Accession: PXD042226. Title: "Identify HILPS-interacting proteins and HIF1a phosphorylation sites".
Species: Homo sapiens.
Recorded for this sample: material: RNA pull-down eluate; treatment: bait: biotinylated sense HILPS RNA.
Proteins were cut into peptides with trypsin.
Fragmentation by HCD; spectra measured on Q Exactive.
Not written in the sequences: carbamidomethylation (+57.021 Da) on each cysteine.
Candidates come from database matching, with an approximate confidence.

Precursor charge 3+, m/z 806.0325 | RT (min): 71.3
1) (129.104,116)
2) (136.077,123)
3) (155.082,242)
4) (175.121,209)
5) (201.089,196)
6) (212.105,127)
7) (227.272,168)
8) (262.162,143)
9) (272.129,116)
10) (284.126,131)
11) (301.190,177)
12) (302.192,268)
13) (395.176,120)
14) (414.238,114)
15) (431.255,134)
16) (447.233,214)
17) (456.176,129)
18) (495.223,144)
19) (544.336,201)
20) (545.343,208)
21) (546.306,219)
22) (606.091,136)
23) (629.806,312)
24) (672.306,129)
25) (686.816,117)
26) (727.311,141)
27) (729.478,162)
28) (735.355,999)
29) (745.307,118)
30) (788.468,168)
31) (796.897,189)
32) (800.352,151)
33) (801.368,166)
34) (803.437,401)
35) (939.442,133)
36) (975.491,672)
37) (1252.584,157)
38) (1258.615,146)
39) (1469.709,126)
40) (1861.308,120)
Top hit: EAAEAESGMAPGGPGEGDGSLVNASR
P(correct): 90%
Mods: none; Monoisotopic mass: 2415.0608 Da; Precursor mass error: +6.1 ppm; Backbone bonds with an ion: 11 of 25; From protein: Isoform 2 of ATP-dependent RNA helicase DHX30 (DHX30, Q7L2E3-2); Observed mass: 2415.076 Da
Marked peaks: internal PG (155.082) | y1 (175.121) | b2 (201.089) | internal PGG (212.105) | b3 (272.129) | internal PGE (284.126) | internal SLVN (414.238) | y4 (447.233) | internal PGEGD (456.176) | internal PGGPGE (495.223) | y5 (546.306) | y13 2+ (629.806) | y15 2+ (686.816) | y16 2+ (735.355) | b8 (745.307) | precursor-NH3 3+ (800.352) | y8 (803.437) | y10 (975.491) | y13 (1258.615) | y16 (1469.709)